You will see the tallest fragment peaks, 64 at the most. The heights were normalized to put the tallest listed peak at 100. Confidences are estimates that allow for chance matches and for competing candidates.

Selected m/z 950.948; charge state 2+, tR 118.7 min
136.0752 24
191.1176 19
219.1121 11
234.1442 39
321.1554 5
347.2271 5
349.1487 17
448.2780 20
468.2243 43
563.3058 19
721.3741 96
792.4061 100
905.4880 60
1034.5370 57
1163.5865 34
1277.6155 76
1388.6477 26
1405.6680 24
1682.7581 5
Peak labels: 234.14 (y2); 347.23 (y3); 448.28 (y4); 563.31 (y5); 721.37 (y7); 792.41 (y8); 905.49 (y9); 1034.54 (y10); 1163.59 (y11); 1277.62 (y12); 1405.67 (y13); 1682.76 (y16); 219.11 (b2); 1388.65 (y13-NH3); 191.12 (a2); 349.15 (internal GYQ); 136.08 (Imm-Y)
Candidate peptides:
#1 FAGGYQNEELAGTDTLSK, probability 50%
#2 FAGGYQNEEIAGTDTLSK, probability 50%

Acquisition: The sample is from Pseudomonas putida KT2440. Recorded for this sample: strain: PaW85 (KT2440 isogenic); material: whole cells; genotype: truA deletion; medium: M9 glucose + casamino acids; time: mid-log phase. Protease: trypsin. Data were collected on LTQ Orbitrap XL.